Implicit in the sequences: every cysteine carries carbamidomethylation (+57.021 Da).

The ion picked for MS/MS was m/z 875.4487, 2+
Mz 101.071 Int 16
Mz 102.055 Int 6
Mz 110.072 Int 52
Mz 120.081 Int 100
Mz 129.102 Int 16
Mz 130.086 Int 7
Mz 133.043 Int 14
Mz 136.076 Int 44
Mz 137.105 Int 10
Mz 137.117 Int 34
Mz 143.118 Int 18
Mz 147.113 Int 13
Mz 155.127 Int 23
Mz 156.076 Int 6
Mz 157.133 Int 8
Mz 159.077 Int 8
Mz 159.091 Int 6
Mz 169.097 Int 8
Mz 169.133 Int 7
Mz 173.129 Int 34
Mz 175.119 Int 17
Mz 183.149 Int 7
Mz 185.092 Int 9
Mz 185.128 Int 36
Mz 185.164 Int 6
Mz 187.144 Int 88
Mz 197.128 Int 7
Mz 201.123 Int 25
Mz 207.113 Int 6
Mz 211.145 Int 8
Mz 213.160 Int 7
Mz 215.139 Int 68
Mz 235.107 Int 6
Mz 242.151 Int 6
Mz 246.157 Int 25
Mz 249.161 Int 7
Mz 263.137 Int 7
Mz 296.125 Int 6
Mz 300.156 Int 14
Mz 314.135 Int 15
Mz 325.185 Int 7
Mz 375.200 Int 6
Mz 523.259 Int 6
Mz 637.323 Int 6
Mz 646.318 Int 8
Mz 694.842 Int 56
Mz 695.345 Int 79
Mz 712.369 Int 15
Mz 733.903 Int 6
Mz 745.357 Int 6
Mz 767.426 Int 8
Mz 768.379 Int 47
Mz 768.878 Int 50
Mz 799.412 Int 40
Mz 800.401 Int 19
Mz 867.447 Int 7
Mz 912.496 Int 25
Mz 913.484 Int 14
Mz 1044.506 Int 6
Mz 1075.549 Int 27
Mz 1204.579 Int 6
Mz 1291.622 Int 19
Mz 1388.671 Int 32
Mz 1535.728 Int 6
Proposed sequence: TIFPSEYLSSHLEAR (prob. 99%)
Mods: none
Calculated mass: 1748.8733 Da
Error: +5.4 ppm
Cleavages seen: 11 of 14
Protein match: Nck-associated protein 1-like (NCKAP1L, P55160)
Residues: 702-716
Taxon: Homo sapiens
Precursor neutral mass: 1748.883 Da
Residues the ladder does not order: T1-I2, S10-L12
Annotation:
m/z 120.081: imm F
m/z 187.144: a2+
m/z 695.345: y6-NH3+
m/z 215.139: b2+
m/z 694.842: y12++
m/z 110.072: imm H
m/z 768.878: y13++ M+1
m/z 768.379: y13++
m/z 136.076: imm Y
m/z 799.412: y7+
m/z 173.129: int(LS-CO)
m/z 1388.671: y12+
m/z 1075.549: y9+
m/z 201.123: int(LS)
m/z 912.496: y8+
m/z 246.157: y2+
m/z 1291.622: y11+
m/z 175.119: y1+
m/z 314.135: int(PSE)
m/z 712.369: y6+
m/z 185.092: int(PS)
m/z 646.318: y11++
m/z 197.128: b2-H2O+
m/z 637.323: y11-H2O++
m/z 375.200: y3+
m/z 102.055: imm E
m/z 1204.579: y10+
m/z 1535.728: y13+
m/z 296.125: int(PSE-H2O)

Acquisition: Taxon: Homo sapiens. Sample details: material: formalin-fixed paraffin-embedded tumor tissue; clinical group: diffuse large B-cell lymphoma; mixed: patient tumor and super-SILAC cell line standard; extract: tryptic peptides, strong anion exchange fractionation. Note that fragmentation was by HCD.